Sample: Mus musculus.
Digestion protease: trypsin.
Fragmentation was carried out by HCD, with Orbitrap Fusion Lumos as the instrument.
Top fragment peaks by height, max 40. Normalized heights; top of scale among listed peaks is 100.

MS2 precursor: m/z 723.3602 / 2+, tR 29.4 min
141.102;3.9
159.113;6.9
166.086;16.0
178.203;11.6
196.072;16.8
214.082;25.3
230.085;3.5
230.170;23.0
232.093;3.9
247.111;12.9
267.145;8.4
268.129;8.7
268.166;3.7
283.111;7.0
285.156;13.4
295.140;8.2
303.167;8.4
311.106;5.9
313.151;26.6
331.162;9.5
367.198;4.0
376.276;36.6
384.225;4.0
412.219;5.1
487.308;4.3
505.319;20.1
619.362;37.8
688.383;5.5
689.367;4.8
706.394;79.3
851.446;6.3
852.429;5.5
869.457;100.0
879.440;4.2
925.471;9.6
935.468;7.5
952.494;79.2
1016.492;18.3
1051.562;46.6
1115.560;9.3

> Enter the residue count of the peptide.
It has 11 residues.

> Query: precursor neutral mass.
Computed: 1444.706 Da. Method: (m/z − 1.00728) × 2.

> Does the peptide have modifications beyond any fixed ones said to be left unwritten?
Yes: oxidation on M6 and a TMT 6/10/11-plex tag on K11.

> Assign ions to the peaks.
869.457: y5; 706.394: y4; 952.494: y6-CH4SO; 1051.562: y7-CH4SO; 619.362: y3; 376.276: y1; 313.151: b4-H2O; 214.082: b3-H2O; 230.170: cleaved tag; 505.319: y2; 1016.492: y6; 247.111: int VM(ox); 331.162: b4; 1115.560: y7; 303.167: a4; 283.111: int M(ox)Y-CO; 851.446: y5-H2O; 311.106: int M(ox)Y; 852.429: y5-NH3; 688.383: y4-H2O; 412.219: b5-H2O; 689.367: y4-NH3; 487.308: y2-H2O; 232.093: b3

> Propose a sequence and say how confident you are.
#1 GSSVVM(ox)YSNEK(tmt)	99%

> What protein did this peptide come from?
Sphingosine-1-phosphate lyase 1 (Sgpl1, Q8R0X7), residues 360 to 370.